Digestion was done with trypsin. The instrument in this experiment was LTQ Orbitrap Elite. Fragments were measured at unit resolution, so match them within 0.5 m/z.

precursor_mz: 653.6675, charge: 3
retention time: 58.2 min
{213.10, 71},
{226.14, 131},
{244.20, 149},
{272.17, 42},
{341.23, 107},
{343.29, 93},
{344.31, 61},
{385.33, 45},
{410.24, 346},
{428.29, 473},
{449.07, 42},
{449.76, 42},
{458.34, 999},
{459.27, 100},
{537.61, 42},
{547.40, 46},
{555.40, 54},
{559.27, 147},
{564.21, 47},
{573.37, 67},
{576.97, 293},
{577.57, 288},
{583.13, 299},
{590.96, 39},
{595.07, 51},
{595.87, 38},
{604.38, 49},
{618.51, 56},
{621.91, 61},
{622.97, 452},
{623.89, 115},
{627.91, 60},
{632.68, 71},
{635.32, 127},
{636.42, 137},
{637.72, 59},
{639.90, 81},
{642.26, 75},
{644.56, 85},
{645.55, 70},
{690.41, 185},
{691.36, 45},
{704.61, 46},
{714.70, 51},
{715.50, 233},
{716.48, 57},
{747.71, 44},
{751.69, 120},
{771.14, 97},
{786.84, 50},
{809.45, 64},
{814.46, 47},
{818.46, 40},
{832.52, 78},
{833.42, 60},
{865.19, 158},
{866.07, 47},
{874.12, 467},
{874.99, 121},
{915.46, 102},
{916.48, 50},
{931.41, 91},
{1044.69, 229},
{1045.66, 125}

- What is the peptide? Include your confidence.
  {"VIPELYTDIPQMTDPAR": 0.99}

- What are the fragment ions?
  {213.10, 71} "b2",
{226.14, 131} "?",
{244.20, 149} "?",
{272.17, 42} "?",
{341.23, 107} "?",
{343.29, 93} "y3",
{344.31, 61} "?",
{385.33, 45} "?",
{410.24, 346} "?",
{428.29, 473} "?",
{449.07, 42} "?",
{449.76, 42} "?",
{458.34, 999} "y4",
{459.27, 100} "y4 isotope",
{537.61, 42} "?",
{547.40, 46} "?",
{555.40, 54} "?",
{559.27, 147} "y5",
{564.21, 47} "?",
{573.37, 67} "?",
{576.97, 293} "?",
{577.57, 288} "?",
{583.13, 299} "?",
{590.96, 39} "?",
{595.07, 51} "?",
{595.87, 38} "?",
{604.38, 49} "?",
{618.51, 56} "?",
{621.91, 61} "?",
{622.97, 452} "y11++",
{623.89, 115} "?",
{627.91, 60} "?",
{632.68, 71} "?",
{635.32, 127} "b11++",
{636.42, 137} "?",
{637.72, 59} "?",
{639.90, 81} "?",
{642.26, 75} "?",
{644.56, 85} "?",
{645.55, 70} "?",
{690.41, 185} "y6",
{691.36, 45} "y6 isotope",
{704.61, 46} "y12++",
{714.70, 51} "?",
{715.50, 233} "b6",
{716.48, 57} "b6 isotope",
{747.71, 44} "?",
{751.69, 120} "b13++",
{771.14, 97} "?",
{786.84, 50} "?",
{809.45, 64} "?",
{814.46, 47} "?",
{818.46, 40} "y7",
{832.52, 78} "?",
{833.42, 60} "?",
{865.19, 158} "y15-H2O++",
{866.07, 47} "?",
{874.12, 467} "y15++",
{874.99, 121} "?",
{915.46, 102} "y8",
{916.48, 50} "y8 isotope",
{931.41, 91} "b8",
{1044.69, 229} "b9",
{1045.66, 125} "b9 isotope"

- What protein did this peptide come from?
  Uncharacterized protein (Tb08.4A8.150, Q57UZ6), residues 121 to 137.

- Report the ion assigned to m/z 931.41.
  The ion b8 gives the peak at m/z 931.41; it corresponds to the first 8 residues (VIPELYTD), charge 1+.

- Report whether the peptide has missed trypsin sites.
  Missed cleavages: none.